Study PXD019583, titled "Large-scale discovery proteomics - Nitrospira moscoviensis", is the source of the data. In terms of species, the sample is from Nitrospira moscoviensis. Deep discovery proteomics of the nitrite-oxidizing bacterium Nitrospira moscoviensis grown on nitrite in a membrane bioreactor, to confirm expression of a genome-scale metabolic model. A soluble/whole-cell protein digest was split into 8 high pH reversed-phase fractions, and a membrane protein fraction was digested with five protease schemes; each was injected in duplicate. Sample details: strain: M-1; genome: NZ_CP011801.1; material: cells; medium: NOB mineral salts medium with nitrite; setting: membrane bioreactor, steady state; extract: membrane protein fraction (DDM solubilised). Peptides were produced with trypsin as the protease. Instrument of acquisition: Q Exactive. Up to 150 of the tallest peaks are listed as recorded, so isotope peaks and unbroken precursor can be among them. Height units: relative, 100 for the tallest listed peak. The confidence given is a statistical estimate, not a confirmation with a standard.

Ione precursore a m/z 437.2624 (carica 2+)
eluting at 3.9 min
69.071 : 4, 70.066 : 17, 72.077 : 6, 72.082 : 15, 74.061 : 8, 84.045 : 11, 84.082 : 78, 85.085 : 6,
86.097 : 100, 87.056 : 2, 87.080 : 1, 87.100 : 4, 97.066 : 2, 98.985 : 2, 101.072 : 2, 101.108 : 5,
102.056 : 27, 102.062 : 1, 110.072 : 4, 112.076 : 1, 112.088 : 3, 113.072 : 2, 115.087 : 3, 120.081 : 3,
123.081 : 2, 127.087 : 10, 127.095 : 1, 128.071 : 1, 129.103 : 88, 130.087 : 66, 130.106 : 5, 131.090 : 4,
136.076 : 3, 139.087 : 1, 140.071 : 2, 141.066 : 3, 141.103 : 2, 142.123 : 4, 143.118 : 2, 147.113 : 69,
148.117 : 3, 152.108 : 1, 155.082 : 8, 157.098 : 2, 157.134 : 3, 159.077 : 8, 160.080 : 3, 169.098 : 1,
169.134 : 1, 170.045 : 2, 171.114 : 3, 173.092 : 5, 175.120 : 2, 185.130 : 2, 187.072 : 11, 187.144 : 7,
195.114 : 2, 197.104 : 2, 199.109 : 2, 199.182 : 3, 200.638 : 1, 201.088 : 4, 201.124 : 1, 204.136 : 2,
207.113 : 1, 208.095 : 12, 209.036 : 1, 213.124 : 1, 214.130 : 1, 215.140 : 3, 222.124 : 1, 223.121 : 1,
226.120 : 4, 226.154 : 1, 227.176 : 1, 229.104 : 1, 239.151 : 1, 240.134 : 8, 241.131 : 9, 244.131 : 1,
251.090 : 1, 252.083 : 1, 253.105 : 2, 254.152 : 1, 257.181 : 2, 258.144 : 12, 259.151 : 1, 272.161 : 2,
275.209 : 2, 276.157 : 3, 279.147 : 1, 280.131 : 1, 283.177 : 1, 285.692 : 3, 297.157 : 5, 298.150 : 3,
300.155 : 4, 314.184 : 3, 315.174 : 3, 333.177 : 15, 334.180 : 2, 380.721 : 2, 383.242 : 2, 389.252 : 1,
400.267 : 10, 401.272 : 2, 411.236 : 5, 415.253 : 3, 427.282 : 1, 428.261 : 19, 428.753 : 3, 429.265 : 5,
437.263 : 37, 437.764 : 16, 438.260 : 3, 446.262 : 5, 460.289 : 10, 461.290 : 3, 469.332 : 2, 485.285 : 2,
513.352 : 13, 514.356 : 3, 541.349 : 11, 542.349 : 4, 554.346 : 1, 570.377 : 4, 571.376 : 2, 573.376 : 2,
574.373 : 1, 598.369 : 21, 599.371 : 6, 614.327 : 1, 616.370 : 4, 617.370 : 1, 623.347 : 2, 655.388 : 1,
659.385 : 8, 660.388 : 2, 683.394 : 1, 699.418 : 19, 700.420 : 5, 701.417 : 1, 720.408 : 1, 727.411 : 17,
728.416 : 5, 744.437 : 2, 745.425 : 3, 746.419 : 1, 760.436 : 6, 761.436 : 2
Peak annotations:
147.113 → y1 +K
276.157 → y2 +E
333.177 → y3 +G
446.262 → y4 +I
616.370 → y6 +GI
315.174 → b3 +TRG
428.261 → b4 +I
541.349 → b5 +I
598.369 → b6 +G
727.411 → b7 +E
129.103 → y1-H2O
130.087 → y1-NH3
258.144 → y2-H2O
241.131 → b2-NH3
298.150 → b3-NH3
411.236 → b4-NH3
74.061 → a1
400.267 → a4
513.352 → a5
570.377 → a6
699.418 → a7
428.753 → prec-NH3²⁺
437.263 → prec²⁺
143.118 → int. GI-CO
159.077 → int. GE-CO
171.114 → int. GI
187.072 → int. GE
199.182 → int. II-CO
214.130 → int. RG
227.176 → int. II
300.155 → int. IGE
84.045 → imm E-H2O
84.082 → imm K-NH3
86.097 → imm L/I
101.108 → imm K
102.056 → imm E
112.088 → imm R-NH3
85.085 → imm K-NH3 M+1
87.100 → imm L/I M+1
130.106 → y1-H2O M+1
131.090 → y1-NH3 M+1
148.117 → y1 M+1
334.180 → y3 M+1
401.272 → a4 M+1
429.265 → b4 M+1
437.764 → prec²⁺ M+1
514.356 → a5 M+1
542.349 → b5 M+1
571.376 → a6 M+1
599.371 → b6 M+1
617.370 → y6 M+1
700.420 → a7 M+1
728.416 → b7 M+1
Match: TRGIIGEK
Chance of being right: 0.99
PTMs: none | Error: +2.6 ppm | Share of listed intensity explained: 74% | Bonds covered: 6 of 7 | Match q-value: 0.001 | Source protein: Putative ABC transporter, periplasmic binding component, ATP-dependent toluene efflux transporter (yrbD, A0A0K2G8H8) | Residues: 99-106 | Observed mass: 872.510 Da | Order not shown by the fragments: T1-R2